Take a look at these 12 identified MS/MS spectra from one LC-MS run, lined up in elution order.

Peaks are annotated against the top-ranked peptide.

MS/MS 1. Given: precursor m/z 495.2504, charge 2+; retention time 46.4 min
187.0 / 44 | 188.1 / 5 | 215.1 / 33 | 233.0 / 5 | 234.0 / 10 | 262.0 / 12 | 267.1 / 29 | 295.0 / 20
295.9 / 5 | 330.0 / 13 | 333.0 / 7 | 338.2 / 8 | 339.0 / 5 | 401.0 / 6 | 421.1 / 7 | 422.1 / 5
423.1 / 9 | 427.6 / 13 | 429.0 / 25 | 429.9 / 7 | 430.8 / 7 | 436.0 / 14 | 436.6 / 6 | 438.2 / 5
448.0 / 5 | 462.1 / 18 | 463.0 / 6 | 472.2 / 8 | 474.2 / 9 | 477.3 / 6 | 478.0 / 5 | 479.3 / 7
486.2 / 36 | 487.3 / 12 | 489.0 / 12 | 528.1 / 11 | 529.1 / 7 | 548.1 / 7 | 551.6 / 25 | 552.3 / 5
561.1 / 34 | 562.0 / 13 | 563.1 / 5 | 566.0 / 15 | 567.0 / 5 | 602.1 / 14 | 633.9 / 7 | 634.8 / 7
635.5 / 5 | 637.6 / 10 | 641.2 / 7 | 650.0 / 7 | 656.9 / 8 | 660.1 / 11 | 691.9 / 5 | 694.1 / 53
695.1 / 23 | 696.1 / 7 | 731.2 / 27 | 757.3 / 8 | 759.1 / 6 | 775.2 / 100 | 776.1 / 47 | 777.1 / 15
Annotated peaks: 333.0 y2 +WK, 462.1 y3 +E, 561.1 y4 +V, 660.1 y5 +V, 775.2 y6 +D, 215.1 b2 +DV, 330.0 b3 +D, 429.0 b4 +V, 528.1 b5 +V, 757.3 y6-H2O, 187.0 a2, 401.0 a4, 486.2 prec-H2O^2, 429.9 b4 M+1, 463.0 y3 M+1, 562.0 y4 M+1, 776.1 y6 M+1
Peptide call: DVDVVEWK (prob. 98%)
Mods: none
Bonds covered: 5 of 7
Observed mass: 988.486 Da
Order not fixed by the main ion series: D1-V2, W7-K8

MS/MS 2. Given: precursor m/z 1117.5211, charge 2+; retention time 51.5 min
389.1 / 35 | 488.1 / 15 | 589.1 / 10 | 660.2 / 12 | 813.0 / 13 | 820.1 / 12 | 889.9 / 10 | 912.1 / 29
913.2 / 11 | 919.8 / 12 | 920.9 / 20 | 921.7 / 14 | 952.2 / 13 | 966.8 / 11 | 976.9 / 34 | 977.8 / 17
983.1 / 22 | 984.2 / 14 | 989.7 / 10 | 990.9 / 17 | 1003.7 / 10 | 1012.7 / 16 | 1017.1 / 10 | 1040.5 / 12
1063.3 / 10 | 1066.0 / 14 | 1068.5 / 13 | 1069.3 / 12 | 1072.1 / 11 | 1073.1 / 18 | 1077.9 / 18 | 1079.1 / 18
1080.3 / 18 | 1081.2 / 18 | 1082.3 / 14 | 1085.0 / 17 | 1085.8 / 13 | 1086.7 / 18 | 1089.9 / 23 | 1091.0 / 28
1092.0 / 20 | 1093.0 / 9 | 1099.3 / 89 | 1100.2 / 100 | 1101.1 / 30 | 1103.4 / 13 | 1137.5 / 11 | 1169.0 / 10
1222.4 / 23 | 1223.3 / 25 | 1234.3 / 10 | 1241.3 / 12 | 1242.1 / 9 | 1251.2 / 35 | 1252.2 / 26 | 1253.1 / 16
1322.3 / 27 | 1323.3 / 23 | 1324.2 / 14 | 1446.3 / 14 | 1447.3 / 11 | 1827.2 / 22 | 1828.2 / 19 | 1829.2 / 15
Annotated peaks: 389.1 y3 +LTR, 488.1 y4 +V, 589.1 y5 +T, 660.2 y6 +A, 820.1 y7 +C[Carbamidomethyl], 1079.1 y10 +GTT, 1251.2 y12 +GD, 1322.3 y13 +A, 919.8 y18^2, 976.9 y19^2 +N, 813.0 b8, 912.1 b9 +V, 983.1 b10 +A, 1234.3 y12-NH3, 913.2 b9 M+1, 984.2 b10 M+1, 1252.2 y12 M+1, 1323.3 y13 M+1
Peptide call: [Gln->pyro-Glu]-QVANSTNDVAGDGTTC[Carbamidomethyl]ATVLTR (prob. 99%)
Mods: cyclisation to pyroglutamate on the N-terminus and carbamidomethylation on C16
Bonds covered: 11 of 21
Observed mass: 2233.028 Da
Order not fixed by the main ion series: Q1-A3, S5-D8, G11-D12, G13-T15, L20-R22

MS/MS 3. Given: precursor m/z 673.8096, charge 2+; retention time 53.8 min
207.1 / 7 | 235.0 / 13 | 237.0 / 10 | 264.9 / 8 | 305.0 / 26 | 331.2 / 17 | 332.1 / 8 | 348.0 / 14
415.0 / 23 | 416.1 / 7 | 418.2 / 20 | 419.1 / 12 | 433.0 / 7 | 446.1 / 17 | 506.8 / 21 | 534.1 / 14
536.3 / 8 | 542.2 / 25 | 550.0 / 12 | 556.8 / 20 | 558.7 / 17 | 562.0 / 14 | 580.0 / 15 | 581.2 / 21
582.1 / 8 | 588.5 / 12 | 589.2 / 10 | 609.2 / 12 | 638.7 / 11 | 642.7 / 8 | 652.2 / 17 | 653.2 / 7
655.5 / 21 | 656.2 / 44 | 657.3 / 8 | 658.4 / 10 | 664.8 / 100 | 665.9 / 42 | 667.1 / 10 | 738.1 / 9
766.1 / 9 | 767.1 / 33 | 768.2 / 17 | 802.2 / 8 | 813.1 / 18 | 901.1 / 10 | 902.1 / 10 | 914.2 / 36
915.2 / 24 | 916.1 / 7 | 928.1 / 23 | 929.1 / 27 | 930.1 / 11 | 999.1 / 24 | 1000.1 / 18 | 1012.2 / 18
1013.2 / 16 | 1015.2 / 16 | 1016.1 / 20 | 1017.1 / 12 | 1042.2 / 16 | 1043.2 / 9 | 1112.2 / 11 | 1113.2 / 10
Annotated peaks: 305.0 y3 +TGK, 418.2 y4 +I, 581.2 y5 +Y, 652.2 y6 +A, 767.1 y7 +D, 914.2 y8 +F, 1015.2 y9 +T, 558.7 y10^2 +T, 433.0 b4, 580.0 b5 +F, 766.1 b7 +DA, 929.1 b8 +Y, 1042.2 b9 +I, 415.0 b4-H2O, 562.0 b5-H2O, 664.8 prec-H2O^2, 416.1 b4-H2O M+1, 582.1 y5 M+1, 653.2 y6 M+1, 768.2 y7 M+1, 915.2 y8 M+1, 930.1 b8 M+1, 1043.2 b9 M+1
Peptide call: DDTTFDAYITGK (prob. 99%)
Mods: none
Bonds covered: 8 of 11
Observed mass: 1345.605 Da
Order not fixed by the main ion series: T10-K12

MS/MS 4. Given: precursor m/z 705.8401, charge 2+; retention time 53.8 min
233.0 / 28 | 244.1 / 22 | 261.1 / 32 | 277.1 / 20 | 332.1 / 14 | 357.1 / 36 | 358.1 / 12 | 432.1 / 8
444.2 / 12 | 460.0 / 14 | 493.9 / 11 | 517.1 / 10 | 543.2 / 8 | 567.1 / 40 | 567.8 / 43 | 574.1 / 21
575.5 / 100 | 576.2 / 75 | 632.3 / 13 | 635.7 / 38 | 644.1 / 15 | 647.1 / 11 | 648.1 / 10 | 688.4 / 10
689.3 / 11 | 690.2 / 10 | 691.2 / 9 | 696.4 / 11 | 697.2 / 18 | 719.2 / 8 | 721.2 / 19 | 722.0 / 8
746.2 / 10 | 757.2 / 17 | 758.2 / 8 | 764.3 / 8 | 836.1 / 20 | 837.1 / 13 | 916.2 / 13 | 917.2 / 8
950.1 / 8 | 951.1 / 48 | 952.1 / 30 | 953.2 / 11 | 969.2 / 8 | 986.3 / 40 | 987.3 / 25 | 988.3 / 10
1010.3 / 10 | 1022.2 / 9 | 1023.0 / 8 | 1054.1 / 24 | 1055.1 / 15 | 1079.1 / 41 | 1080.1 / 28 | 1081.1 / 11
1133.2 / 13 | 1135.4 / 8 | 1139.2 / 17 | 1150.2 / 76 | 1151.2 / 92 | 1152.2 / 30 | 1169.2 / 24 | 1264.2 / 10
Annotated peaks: 357.1 y3 +PLK, 517.1 y4 +C[Carbamidomethyl], 574.1 y5 +G, 721.2 y6 +F, 836.1 y7 +D, 951.1 y8 +D, 1022.2 y9 +A, 1079.1 y10 +G, 1150.2 y11 +A, 575.5 y11^2, 632.3 y12^2 +I, 261.1 b2 +FI, 332.1 b3 +A, 460.0 b5 +GA, 1054.1 b10, 1151.2 b11 +P, 1264.2 b12 +L, 233.0 a2, 432.1 a5, 1133.2 b11-H2O or y11-NH3, 696.4 prec-H2O^2, 358.1 y3 M+1, 722.0 y6 M+1, 952.1 y8 M+1, 1055.1 b10 M+1, 1080.1 y10 M+1, 1152.2 b11 M+1
Peptide call: FIAGADDFGC[Carbamidomethyl]PLK (prob. 99%)
Mods: carbamidomethylation on C10
Bonds covered: 12 of 12
Observed mass: 1409.666 Da
Order not fixed by the main ion series: none

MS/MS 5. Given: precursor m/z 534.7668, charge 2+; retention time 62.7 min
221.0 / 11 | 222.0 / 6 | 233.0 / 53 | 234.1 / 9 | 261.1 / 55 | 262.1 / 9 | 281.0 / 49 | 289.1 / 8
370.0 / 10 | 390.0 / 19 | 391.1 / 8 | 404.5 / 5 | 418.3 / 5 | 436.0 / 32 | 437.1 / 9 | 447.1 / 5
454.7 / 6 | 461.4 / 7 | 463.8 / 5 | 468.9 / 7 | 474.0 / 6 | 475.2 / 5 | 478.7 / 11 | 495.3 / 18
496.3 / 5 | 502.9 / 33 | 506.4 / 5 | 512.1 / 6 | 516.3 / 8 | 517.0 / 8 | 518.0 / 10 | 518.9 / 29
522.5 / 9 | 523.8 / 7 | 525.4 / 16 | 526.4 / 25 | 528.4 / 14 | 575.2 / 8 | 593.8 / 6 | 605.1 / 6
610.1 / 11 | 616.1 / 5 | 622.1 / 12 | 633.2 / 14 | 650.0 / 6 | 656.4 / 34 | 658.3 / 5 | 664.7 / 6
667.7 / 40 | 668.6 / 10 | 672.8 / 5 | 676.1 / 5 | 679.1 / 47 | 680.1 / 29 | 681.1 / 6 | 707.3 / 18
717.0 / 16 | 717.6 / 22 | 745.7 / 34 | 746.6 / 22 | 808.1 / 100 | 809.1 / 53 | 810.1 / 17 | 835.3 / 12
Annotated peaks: 289.1 y2 +NR, 436.0 y3 +F, 622.1 y4 +W, 679.1 y5 +G, 808.1 y6 +E, 261.1 b2 +FL, 390.0 b3 +E, 447.1 b4 +G, 633.2 b5 +W, 233.0 a2, 525.4 prec-H2O^2, 437.1 y3 M+1, 809.1 y6 M+1
Peptide call: FLEGWFNR (prob. 99%)
Mods: none
Bonds covered: 5 of 7
Observed mass: 1067.519 Da
Order not fixed by the main ion series: F1-L2, N7-R8

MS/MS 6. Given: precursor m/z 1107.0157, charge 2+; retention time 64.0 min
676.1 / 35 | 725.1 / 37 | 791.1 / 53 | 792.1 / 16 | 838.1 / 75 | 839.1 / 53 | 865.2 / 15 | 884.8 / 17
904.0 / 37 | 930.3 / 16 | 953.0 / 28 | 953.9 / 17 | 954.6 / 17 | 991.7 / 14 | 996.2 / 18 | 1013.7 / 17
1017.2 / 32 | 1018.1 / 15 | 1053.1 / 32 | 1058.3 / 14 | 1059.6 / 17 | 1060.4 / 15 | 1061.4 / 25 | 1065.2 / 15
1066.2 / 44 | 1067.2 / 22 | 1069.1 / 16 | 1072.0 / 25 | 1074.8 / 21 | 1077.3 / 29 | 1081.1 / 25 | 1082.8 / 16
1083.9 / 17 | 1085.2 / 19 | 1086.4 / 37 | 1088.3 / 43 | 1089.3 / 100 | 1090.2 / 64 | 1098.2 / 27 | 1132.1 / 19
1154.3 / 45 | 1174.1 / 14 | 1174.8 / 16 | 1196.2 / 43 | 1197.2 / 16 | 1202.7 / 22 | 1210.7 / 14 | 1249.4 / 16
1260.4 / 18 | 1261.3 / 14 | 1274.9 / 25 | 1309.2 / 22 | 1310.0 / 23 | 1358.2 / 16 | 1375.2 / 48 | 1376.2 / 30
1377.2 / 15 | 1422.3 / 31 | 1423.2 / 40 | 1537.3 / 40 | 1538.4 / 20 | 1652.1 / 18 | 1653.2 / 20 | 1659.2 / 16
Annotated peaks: 725.1 y6, 838.1 y7 +L, 953.0 y8 +D, 1196.2 y10 +NE, 1309.2 y11 +L, 1422.3 y12 +L, 1537.3 y13 +D, 676.1 b6, 791.1 b7 +D, 904.0 b8 +L, 1017.2 b9 +L, 1260.4 b11 +NE, 1375.2 b12 +D, 792.1 b7 M+1, 953.9 y8 M+1, 1018.1 b9 M+1, 1197.2 y10 M+1, 1261.3 b11 M+1, 1376.2 b12 M+1, 1538.4 y13 M+1
Peptide call: KEFGVDDLLNEDLGNDYEK (prob. 99%)
Mods: none
Bonds covered: 7 of 18
Observed mass: 2212.017 Da
Order not fixed by the main ion series: K1-D6, N10-E11, G14-K19

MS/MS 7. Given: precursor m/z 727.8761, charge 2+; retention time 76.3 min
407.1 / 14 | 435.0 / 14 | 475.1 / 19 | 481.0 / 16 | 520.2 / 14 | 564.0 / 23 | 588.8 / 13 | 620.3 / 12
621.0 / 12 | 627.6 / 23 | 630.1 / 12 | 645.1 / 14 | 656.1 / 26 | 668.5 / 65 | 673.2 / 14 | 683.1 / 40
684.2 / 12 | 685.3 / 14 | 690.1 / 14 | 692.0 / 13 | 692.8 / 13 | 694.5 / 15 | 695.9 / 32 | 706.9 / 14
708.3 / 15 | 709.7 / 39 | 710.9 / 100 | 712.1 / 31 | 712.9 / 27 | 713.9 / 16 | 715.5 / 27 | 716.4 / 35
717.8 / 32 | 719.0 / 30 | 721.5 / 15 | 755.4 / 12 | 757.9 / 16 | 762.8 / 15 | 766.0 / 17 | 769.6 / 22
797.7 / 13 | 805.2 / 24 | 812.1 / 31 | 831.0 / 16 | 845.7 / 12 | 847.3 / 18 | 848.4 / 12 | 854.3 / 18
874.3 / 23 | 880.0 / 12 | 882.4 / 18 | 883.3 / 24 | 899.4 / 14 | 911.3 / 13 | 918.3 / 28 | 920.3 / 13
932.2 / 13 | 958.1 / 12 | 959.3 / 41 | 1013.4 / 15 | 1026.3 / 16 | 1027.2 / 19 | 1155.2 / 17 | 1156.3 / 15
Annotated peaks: 520.2 y4, 812.1 y6 +EY, 407.1 y3 or y6^2
Peptide call: LSVEDVEYLLM[Oxidation]K (prob. 90%)
Mods: oxidation on M11
Bonds covered: 2 of 11
Observed mass: 1453.738 Da
Order not fixed by the main ion series: L1-V6, E7-Y8, L9-K12

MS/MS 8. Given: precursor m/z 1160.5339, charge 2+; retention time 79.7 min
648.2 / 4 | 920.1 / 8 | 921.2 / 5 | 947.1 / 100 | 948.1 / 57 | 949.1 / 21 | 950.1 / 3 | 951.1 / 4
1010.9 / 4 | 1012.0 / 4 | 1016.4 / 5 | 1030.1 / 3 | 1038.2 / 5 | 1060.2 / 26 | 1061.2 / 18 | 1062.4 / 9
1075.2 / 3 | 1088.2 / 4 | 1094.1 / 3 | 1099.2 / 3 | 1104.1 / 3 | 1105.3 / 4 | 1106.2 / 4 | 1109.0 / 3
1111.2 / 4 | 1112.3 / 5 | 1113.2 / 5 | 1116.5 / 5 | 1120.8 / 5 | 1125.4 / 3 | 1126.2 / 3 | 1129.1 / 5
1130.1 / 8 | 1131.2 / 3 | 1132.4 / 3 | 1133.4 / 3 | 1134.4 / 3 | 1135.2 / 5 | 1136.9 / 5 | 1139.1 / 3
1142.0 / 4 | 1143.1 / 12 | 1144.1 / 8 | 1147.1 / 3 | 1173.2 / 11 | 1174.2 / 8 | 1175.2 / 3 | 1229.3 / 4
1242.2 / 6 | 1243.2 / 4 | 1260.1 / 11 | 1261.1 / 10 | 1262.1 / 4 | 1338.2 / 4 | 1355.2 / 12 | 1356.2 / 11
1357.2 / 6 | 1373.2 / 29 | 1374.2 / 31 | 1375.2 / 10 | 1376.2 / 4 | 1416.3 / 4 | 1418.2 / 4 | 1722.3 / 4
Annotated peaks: 648.2 y5, 947.1 y8 +PSD, 1060.2 y9 +L, 1173.2 y10 +L, 1416.3 y12 +GW, 1147.1 b10, 1260.1 b11 +L, 1373.2 b12 +L, 1129.1 b10-H2O, 1242.2 b11-H2O, 1355.2 b12-H2O, 948.1 y8 M+1, 1061.2 y9 M+1, 1174.2 y10 M+1, 1243.2 b11-H2O M+1, 1261.1 b11 M+1, 1356.2 b12-H2O M+1, 1374.2 b12 M+1
Peptide call: LWASSDDEGWLLPSDAESWR (prob. 90%)
Mods: none
Bonds covered: 5 of 19
Observed mass: 2319.053 Da
Order not fixed by the main ion series: L1-E8, G9-W10, P13-D15, A16-R20

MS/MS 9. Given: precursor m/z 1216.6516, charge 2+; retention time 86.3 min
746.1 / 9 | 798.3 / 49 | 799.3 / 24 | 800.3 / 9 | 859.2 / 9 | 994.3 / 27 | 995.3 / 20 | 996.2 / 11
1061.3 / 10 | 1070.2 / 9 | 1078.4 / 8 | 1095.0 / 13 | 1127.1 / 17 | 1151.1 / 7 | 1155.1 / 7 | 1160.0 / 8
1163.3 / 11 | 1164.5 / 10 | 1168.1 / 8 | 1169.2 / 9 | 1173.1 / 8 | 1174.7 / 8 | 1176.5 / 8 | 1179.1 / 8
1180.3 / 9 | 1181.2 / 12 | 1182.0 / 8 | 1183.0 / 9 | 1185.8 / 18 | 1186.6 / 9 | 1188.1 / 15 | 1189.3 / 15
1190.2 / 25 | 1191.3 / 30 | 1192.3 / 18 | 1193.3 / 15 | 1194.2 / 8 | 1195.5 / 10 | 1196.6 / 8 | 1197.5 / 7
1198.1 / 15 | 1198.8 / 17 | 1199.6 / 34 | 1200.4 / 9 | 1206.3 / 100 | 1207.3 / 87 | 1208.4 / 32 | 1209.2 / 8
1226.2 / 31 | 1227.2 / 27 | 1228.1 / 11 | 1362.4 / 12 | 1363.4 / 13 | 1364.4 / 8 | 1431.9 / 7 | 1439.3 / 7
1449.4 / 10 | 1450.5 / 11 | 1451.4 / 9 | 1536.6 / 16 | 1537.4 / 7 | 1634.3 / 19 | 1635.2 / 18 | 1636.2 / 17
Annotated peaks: 798.3 y8, 994.3 y10 +PV, 1206.3 y12 +PD, 1362.4 y14 +GV, 1449.4 y15 +S, 1536.6 y16 +S, 1070.2 b10, 1127.1 b11 +G, 1226.2 b12 +V, 799.3 y8 M+1, 995.3 y10 M+1, 1227.2 b12 M+1, 1363.4 y14 M+1, 1450.5 y15 M+1, 1537.4 y16 M+1
Peptide call: GYMVLFGQSSGVPDPVPLSALAVK (prob. 90%)
Mods: none
Bonds covered: 7 of 23
Observed mass: 2431.289 Da
Order not fixed by the main ion series: G1-Q8, P13-D14, P15-V16, P17-K24

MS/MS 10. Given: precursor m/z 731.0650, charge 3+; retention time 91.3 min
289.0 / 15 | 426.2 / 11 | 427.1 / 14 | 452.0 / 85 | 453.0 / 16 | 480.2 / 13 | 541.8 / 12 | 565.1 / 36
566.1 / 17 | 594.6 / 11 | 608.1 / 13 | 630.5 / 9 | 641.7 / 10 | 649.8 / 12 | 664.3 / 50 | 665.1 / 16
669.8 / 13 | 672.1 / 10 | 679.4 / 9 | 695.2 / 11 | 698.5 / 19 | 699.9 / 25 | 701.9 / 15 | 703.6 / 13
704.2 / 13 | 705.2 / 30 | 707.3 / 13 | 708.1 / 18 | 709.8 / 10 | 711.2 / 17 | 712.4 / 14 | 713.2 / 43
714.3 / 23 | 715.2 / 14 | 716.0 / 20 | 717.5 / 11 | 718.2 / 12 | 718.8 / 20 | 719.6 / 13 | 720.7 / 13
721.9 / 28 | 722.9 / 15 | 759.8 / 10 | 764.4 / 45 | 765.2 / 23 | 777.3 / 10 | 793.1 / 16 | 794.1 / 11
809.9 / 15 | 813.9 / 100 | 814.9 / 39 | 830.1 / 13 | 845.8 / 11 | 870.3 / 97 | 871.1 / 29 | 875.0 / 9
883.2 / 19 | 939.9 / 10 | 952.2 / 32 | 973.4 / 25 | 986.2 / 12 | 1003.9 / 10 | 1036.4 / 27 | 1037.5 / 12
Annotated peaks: 289.0 y2 +NR, 452.0 y3 +Y, 565.1 y4 +I, 793.1 y6 +EV, 809.9 y15^2, 939.9 y17^2 +IF, 1003.9 y18^2 +Q, 426.2 b4, 699.9 b14^2, 764.4 b15^2 +E, 813.9 b16^2 +V, 870.3 b17^2 +I, 952.2 b18^2 +Y, 664.3 y5 or b13^2, 453.0 y3 M+1, 566.1 y4 M+1
Peptide call: LAQIFEGAGVVEIAEVIYNR (prob. 99%)
Mods: none
Bonds covered: 9 of 19
Observed mass: 2190.173 Da
Order not fixed by the main ion series: L1-A2, E6-A14, N19-R20

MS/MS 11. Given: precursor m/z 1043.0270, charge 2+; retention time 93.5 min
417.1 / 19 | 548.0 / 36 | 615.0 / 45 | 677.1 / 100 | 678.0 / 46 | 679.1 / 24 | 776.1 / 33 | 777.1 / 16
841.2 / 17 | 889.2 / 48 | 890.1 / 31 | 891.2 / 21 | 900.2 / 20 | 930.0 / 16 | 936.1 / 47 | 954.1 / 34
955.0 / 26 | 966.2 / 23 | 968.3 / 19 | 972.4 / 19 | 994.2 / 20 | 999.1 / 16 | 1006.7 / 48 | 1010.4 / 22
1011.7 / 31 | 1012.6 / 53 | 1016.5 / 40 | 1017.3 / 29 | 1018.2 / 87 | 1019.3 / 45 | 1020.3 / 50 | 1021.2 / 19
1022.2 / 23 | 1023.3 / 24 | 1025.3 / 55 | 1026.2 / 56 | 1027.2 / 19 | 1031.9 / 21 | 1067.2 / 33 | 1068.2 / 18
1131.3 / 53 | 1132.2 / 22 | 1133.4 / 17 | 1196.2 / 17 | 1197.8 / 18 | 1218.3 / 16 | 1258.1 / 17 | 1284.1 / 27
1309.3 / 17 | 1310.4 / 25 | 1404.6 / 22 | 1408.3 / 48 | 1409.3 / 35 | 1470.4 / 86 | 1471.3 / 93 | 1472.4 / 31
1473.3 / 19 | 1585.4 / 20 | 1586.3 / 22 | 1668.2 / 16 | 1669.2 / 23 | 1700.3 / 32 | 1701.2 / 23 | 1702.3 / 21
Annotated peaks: 417.1 y3 +ELR, 548.0 y4 +M, 677.1 y5 +E, 776.1 y6 +V, 889.2 y7 +L, 1018.2 y8 +E, 1131.3 y9 +L, 1470.4 y12 +PEL, 1585.4 y13 +D, 900.2 y15^2 +VD, 615.0 b6, 841.2 b8 +PE, 954.1 b9 +L, 1067.2 b10 +L, 1196.2 b11 +E, 1309.3 b12 +L, 1408.3 b13 +V, 936.1 b9-H2O or y16^2, 678.0 y5 M+1, 777.1 y6 M+1, 890.1 y7 M+1, 955.0 b9 M+1, 1019.3 y8 M+1, 1068.2 b10 M+1, 1132.2 y9 M+1, 1409.3 b13 M+1, 1471.3 y12 M+1, 1586.3 y13 M+1
Peptide call: VDAVDDPELLELVEMELR (prob. 99%)
Mods: none
Bonds covered: 11 of 17
Observed mass: 2084.039 Da
Order not fixed by the main ion series: V1-A3, V4-D5, P7-E8, E16-R18

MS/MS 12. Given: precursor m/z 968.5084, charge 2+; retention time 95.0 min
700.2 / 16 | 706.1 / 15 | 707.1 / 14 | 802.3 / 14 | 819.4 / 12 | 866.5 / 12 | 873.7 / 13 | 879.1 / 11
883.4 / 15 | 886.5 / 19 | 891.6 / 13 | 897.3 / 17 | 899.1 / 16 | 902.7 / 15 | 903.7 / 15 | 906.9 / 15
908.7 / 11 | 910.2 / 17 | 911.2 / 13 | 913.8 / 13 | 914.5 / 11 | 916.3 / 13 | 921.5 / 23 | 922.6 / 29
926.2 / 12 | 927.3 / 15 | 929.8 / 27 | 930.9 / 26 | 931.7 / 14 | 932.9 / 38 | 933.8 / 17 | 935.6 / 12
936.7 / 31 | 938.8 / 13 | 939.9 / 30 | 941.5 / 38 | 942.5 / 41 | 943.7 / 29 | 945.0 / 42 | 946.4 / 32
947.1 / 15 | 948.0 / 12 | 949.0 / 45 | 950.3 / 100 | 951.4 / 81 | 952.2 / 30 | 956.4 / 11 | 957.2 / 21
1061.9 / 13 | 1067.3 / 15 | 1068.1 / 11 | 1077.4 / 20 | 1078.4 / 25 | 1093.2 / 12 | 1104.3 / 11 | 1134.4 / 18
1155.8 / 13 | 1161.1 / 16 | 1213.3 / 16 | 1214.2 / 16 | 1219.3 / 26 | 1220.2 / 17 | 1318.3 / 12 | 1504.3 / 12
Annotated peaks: 819.4 y7, 866.5 y16^2
Peptide call: GFVEANVDDGLLEIFGLK (prob. 98%)
Mods: none
Bonds covered: 2 of 17
Observed mass: 1935.002 Da
Order not fixed by the main ion series: G1-F2, V3-L11, L12-K18

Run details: The digestion used trypsin. Ions fragmented via CID. Fragment masses are of low resolution, good to about 0.5 m/z.